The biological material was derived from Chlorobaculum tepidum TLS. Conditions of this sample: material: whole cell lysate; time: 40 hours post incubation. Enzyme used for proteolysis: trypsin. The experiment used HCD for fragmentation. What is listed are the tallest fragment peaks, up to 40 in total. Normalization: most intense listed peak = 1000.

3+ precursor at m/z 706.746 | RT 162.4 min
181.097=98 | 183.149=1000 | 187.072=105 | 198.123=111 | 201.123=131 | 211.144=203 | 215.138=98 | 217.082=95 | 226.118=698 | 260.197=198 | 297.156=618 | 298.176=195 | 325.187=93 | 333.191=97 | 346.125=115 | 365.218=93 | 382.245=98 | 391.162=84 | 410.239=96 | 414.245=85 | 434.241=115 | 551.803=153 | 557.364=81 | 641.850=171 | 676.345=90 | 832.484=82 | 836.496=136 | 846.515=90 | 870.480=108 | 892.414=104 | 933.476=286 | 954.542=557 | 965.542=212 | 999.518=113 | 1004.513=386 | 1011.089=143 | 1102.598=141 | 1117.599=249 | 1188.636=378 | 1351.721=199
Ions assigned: 260.20 is y2 | 557.36 is y5 | 846.52 is y15²⁺ | 954.54 is y17²⁺ | 1011.09 is y18²⁺ | 211.14 is b2 | 298.18 is b3 | 183.15 is a2 | 325.19 is int. PNL | 346.13 is int. SEE
Rank 1: PISEELEVLRPNLAPSLLK, probability 0.80